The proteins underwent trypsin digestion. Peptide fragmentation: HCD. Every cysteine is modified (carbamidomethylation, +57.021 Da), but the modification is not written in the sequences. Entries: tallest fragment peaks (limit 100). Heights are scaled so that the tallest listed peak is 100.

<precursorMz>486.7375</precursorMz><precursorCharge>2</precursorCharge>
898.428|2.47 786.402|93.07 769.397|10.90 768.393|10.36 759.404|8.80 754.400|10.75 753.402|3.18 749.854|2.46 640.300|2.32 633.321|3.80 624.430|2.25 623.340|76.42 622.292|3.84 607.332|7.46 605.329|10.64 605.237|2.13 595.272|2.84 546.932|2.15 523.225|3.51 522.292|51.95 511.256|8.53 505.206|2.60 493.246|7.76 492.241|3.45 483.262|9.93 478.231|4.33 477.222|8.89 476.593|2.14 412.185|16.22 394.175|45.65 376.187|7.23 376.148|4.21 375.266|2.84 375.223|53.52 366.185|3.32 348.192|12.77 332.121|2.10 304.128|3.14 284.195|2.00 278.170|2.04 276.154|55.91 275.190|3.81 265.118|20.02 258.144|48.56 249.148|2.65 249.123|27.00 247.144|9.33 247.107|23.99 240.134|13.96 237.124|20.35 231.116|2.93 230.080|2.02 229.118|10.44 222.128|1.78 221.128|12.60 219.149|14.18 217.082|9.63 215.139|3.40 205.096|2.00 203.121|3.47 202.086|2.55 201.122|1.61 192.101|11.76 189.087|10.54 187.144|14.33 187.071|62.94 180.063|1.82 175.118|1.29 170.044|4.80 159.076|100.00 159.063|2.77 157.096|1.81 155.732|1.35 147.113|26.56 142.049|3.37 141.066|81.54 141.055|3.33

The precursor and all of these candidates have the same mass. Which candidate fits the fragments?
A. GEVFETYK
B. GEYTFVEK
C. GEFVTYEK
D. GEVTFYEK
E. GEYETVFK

The answer is GEYTFVEK, option B.

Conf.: near certain, 99%
Assigned peaks: 147.11 y1, 159.08 a2, 187.07 b2, 201.12 VE-CO internal, 219.15 FV-CO internal, 221.13 TF-CO internal, 229.12 VE internal, 237.12 YT-CO internal, 247.11 YT-H2O internal, 247.14 FV internal, 249.12 TF internal, 258.14 y2-H2O, 265.12 YT internal, 276.15 y2, 332.12 b3-H2O, 348.19 TFV internal, 375.22 y3, 376.19 FVE internal, 394.18 YTF-H2O internal, 412.19 YTF internal, 511.26 YTFV internal, 522.29 y4, 605.33 y5-H2O, 623.34 y5, 768.39 y6-H2O, 786.40 y6